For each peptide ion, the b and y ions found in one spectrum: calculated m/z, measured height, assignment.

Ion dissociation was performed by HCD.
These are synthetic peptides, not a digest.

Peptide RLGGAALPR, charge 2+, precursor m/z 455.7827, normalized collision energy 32
ion 639.394: 100 "b7"
ion 754.457: 88 "y8"
ion 526.310: 57 "b6"
ion 641.373: 57 "y7"
ion 175.119: 43 "y1"
ion 455.272: 29 "b5"
ion 272.172: 21 "y2"
ion 736.446: 16 "b8"
ion 584.352: 8 "y6"
ion 385.256: 5 "y3"
ion 270.192: 4 "b2"
ion 384.235: 4 "b4"

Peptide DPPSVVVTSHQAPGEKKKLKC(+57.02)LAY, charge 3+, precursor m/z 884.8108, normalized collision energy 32
ion 1220.673: 100 "y22++"
ion 213.087: 89 "b2"
ion 1079.096: 64 "y19++"
ion 1172.146: 57 "y21++"
ion 1029.562: 43 "y18++"
ion 980.028: 40 "y17++"
ion 310.140: 26 "b3"
ion 654.328: 26 "y5"
ion 1434.814: 26 "y12"
ion 1128.630: 21 "y20++"
ion 595.309: 19 "b6"
ion 182.081: 17 "y1"
ion 496.240: 17 "b5"
ion 717.911: 17 "y12++"
ion 885.988: 15 "y15++"
ion 929.504: 15 "y16++"
ion 397.172: 13 "b4"
ion 526.233: 13 "y4"
ion 1023.602: 13 "y8"
ion 795.425: 11 "b8"

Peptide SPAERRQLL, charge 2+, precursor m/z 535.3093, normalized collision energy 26
ion 343.227: 100 "y5++"
ion 469.762: 35 "b8++"
ion 413.220: 17 "b7++"
ion 385.172: 16 "b4"
ion 685.447: 16 "y5"
ion 491.793: 11 "y8++"
ion 349.191: 10 "b6++"
ion 529.346: 10 "y4"
ion 185.092: 9 "b2"
ion 541.273: 8 "b5"
ion 132.102: 6 "y1"
ion 697.374: 6 "b6"
ion 245.186: 5 "y2"
ion 256.129: 5 "b3"
ion 443.267: 4 "y7++"

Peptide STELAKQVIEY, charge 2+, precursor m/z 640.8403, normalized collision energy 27
ion 857.473: 100 "b8"
ion 182.081: 86 "y1"
ion 970.557: 60 "b9"
ion 758.404: 48 "b7"
ion 311.124: 22 "y2"
ion 1099.599: 22 "b10"
ion 318.130: 21 "b3"
ion 850.467: 21 "y7"
ion 189.087: 17 "b2"
ion 502.251: 17 "b5"
ion 963.551: 16 "y8"
ion 779.430: 14 "y6"
ion 431.214: 12 "b4"
ion 379.706: 10 "b7++"
ion 429.240: 10 "b8++"
ion 630.346: 10 "b6"
ion 1092.594: 9 "y9"
ion 424.208: 7 "y3"
ion 550.303: 2 "b10++"

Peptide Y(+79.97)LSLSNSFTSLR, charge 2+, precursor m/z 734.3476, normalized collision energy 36
ion 911.458: 100 "y8"
ion 1111.574: 69 "y10"
ion 1024.542: 33 "y9"
ion 357.121: 30 "b2"
ion 824.426: 28 "y7"
ion 444.153: 26 "b3"
ion 710.383: 20 "y6"
ion 175.119: 19 "y1"
ion 623.351: 15 "y5"
ion 476.283: 13 "y4"
ion 375.235: 11 "y3"
ion 288.203: 4 "y2"

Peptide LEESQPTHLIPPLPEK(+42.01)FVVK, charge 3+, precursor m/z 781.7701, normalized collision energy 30
ion 598.358: 100 "y10++"
ion 1148.595: 43 "b10"
ion 1195.708: 39 "y10"
ion 888.519: 33 "y7"
ion 1035.510: 25 "b9"
ion 243.134: 14 "b2"
ion 444.763: 14 "y7++"
ion 1098.656: 12 "y9"
ion 461.717: 7 "b8++"
ion 518.259: 7 "b9++"
ion 922.427: 7 "b8"
ion 147.113: 5 "y1"
ion 246.181: 4 "y2"
ion 372.177: 4 "b3"
ion 549.832: 4 "y9++"
ion 1051.088: 4 "y18++"
ion 623.327: 3 "b11++"
ion 662.424: 3 "y5"
ion 671.854: 3 "b12++"
ion 1001.603: 3 "y8"
ion 492.318: 2 "y4"
ion 574.801: 2 "b10++"
ion 587.267: 2 "b5"
ion 1308.793: 2 "y11"
ion 501.305: 1 "y8++"
ion 791.466: 1 "y6"
ion 986.567: 1 "y17++"

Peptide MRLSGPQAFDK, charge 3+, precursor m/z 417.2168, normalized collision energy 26
ion 545.286: 100 "b5"
ion 480.245: 50 "y4"
ion 353.182: 20 "y6++"
ion 409.208: 19 "y3"
ion 262.140: 15 "y2"
ion 147.113: 13 "y1"
ion 608.304: 13 "y5"
ion 488.265: 10 "b4"
ion 321.673: 9 "b6++"
ion 201.120: 7 "b3++"
ion 288.149: 5 "b2"
ion 385.703: 5 "b7++"
ion 770.398: 5 "b7"
ion 559.801: 4 "y10++"
ion 401.233: 3 "b3"
ion 705.357: 3 "y6"
ion 273.147: 2 "b5++"
ion 381.693: 2 "y7++"
ion 421.221: 2 "b8++"
ion 240.626: 1 "y4++"
ion 642.339: 1 "b6"

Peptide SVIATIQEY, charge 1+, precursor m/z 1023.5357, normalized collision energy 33
ion 300.192: 100 "b3"
ion 187.108: 52 "b2"
ion 182.081: 46 "y1"
ion 371.229: 43 "b4"
ion 472.277: 33 "b5"
ion 439.182: 15 "y3"
ion 311.124: 3 "y2"
ion 585.361: 3 "b6"
ion 552.266: 1 "y4"
ion 713.419: 1 "b7"

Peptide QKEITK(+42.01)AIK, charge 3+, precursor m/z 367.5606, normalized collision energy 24
ion 501.340: 100 "y4"
ion 602.387: 74 "y5"
ion 331.234: 67 "y3"
ion 147.113: 66 "y1"
ion 260.197: 34 "y2"
ion 301.697: 19 "y5++"
ion 600.335: 18 "b5"
ion 715.471: 18 "y6"
ion 844.514: 18 "y7"
ion 386.203: 16 "b3"
ion 251.173: 14 "y4++"
ion 486.808: 12 "y8++"
ion 499.287: 3 "b4"
ion 166.121: 2 "y3++"
ion 421.243: 2 "b7++"
ion 841.478: 2 "b7"
ion 257.161: 1 "b2"

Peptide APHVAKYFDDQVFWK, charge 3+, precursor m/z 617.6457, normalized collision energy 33
ion 333.192: 100 "y2"
ion 147.113: 80 "y1"
ion 480.261: 76 "y3"
ion 937.441: 56 "y7"
ion 306.156: 53 "b3"
ion 1084.510: 42 "y8"
ion 822.414: 38 "y6"
ion 1247.573: 32 "y9"
ion 169.097: 31 "b2"
ion 707.388: 27 "y5"
ion 841.920: 27 "y13++"
ion 579.329: 26 "y4"
ion 405.224: 25 "b4"
ion 773.390: 25 "y12++"
ion 636.804: 19 "b11++"
ion 723.856: 18 "y11++"
ion 688.338: 17 "y10++"
ion 476.262: 16 "b5"
ion 1446.705: 12 "y11"
ion 686.338: 10 "b12++"
ion 515.261: 7 "b9++"
ion 604.357: 7 "b6"
ion 767.420: 7 "b7"
ion 384.214: 5 "b7++"
ion 457.748: 5 "b8++"
ion 572.775: 5 "b10++"
ion 890.446: 5 "y14++"
ion 914.488: 5 "b8"
ion 1375.668: 5 "y10"
ion 542.759: 3 "y8++"
ion 759.872: 3 "b13++"
ion 1272.601: 3 "b11"
ion 469.224: 2 "y7++"
ion 1029.515: 2 "b9"
ion 1371.669: 2 "b12"

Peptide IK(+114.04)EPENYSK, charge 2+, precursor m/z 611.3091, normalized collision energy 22
ion 866.389: 100 "y7"
ion 737.346: 79 "y6"
ion 554.767: 52 "y8++"
ion 485.272: 47 "b3"
ion 356.229: 45 "b2"
ion 234.145: 12 "y2"
ion 511.251: 8 "y4"
ion 988.473: 8 "b7"
ion 147.113: 7 "y1"
ion 711.367: 6 "b5"
ion 1075.505: 6 "b8"
ion 1108.527: 6 "y8"
ion 397.208: 5 "y3"
ion 825.410: 3 "b6"
ion 640.294: 2 "y5"
ion 494.740: 1 "b7++"
ion 538.256: 1 "b8++"
ion 582.325: 1 "b4"

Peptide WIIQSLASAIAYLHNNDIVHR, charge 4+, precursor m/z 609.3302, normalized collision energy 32
ion 676.347: 100 "y11++"
ion 732.889: 51 "y12++"
ion 640.828: 50 "y10++"
ion 811.924: 48 "y14++"
ion 502.755: 41 "y8++"
ion 768.408: 33 "y13++"
ion 1004.502: 33 "y8"
ion 847.442: 32 "y15++"
ion 867.443: 31 "y7"
ion 559.297: 27 "y9++"
ion 300.171: 23 "b2"
ion 628.345: 20 "b5"
ion 947.500: 20 "y17++"
ion 175.119: 19 "y1"
ion 411.246: 17 "y3"
ion 524.330: 14 "y4"
ion 312.178: 12 "y2"
ion 753.400: 12 "y6"
ion 1117.586: 10 "y9"
ion 741.429: 9 "b6"
ion 413.255: 8 "b3"
ion 903.984: 8 "y16++"
ion 541.313: 6 "b4"
ion 1280.649: 6 "y10"
ion 970.536: 5 "b9"
ion 1011.529: 5 "y18++"
ion 1351.687: 5 "y11"
ion 488.928: 4 "y12+++"
ion 262.669: 3 "y4++"
ion 639.357: 3 "y5"